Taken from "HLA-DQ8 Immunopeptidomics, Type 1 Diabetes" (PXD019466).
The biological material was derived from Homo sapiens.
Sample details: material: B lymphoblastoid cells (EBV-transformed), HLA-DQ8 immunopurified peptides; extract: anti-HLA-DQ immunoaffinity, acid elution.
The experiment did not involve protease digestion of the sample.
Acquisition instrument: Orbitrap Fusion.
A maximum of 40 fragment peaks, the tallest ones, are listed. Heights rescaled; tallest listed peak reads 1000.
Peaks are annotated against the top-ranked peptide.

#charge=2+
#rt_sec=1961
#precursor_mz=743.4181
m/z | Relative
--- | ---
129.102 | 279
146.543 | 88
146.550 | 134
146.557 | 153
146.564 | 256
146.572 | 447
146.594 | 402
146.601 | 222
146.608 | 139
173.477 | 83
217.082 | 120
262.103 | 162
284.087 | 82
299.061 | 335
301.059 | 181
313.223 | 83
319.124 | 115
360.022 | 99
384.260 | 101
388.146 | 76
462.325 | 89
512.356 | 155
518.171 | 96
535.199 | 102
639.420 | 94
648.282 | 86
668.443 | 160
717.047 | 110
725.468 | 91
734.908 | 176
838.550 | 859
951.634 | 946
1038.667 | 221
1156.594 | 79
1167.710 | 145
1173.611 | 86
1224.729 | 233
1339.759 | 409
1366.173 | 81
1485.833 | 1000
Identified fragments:
  262.10 y_2
  319.12 y_3
  535.20 y_5
  648.28 y_6
  1173.61 y_12
  313.22 b_3
  384.26 b_4
  512.36 b_5
  668.44 b_7
  725.47 b_8
  838.55 b_9
  951.63 b_10
  1038.67 b_11
  1167.71 b_12
  1224.73 b_13
  518.17 y_5-NH3
  1156.59 y_12-NH3
  734.91 prec-NH3++
  1485.83 prec
  217.08 int. SE
  388.15 int. SEGN
Candidate sequences: {"KAIAKGVGIISEGNE": 0.99}
Mods: none
Molecular formula: C64H112N18O22
Calculated mass: 1484.8199 Da
Mass error: +1.2 ppm
Order not shown by the fragments: K1-I3, G6-V7, N14-E15